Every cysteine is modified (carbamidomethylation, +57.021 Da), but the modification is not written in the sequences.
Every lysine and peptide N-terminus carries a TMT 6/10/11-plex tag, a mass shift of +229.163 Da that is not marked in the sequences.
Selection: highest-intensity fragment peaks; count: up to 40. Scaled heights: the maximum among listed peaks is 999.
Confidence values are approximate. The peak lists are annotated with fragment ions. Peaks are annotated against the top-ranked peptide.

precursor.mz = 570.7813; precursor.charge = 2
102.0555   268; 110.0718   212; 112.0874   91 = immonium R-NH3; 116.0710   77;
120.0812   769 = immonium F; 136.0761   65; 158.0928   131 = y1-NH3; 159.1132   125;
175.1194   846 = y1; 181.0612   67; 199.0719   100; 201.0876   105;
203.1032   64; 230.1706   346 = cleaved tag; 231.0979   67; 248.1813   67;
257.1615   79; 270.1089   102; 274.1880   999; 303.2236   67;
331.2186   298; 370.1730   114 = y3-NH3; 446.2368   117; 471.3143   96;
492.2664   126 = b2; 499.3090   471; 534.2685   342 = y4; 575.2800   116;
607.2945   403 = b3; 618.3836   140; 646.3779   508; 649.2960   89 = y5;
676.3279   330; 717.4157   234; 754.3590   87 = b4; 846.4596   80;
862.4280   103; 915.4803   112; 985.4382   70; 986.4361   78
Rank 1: FDDFPDR, 0.95
Modified residues: only the fixed ones
Monoisotopic mass: 1139.5450 Da
Mass error: +2.6 ppm
Protein: Aquaporin 1a (Colton blood group), tandem duplicate 1 (AQP1, I3JSM5)
Observed mass: 1139.548 Da
Stretches of unproven order: F1-D2, P5-D6
Further peaks fit a co-eluting peptide: TPAFAESVTEGDVR (3+, m/z 569.96): 274.19 -> y2, 446.24 -> y4, 499.31 -> b3, 575.28 -> y5, 646.38 -> b4, 676.33 -> y6, 717.42 -> b5, 846.46 -> b6, 862.43 -> y8

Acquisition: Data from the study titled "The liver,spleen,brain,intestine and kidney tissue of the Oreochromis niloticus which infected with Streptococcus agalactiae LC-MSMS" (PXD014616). The analysed material came from Oreochromis niloticus niloticus. Tissue lysis in urea/SDS, reduction, alkylation, trypsin digestion, TMT labelling, pooling, high-pH reversed-phase fractionation, then nanoLC C18 with Q Exactive MS/MS (m/z 350-1300). Recorded for this sample: fraction: 5. For digestion, trypsin was used. The mass spectrometer used was Q Exactive, with HCD as the fragmentation method.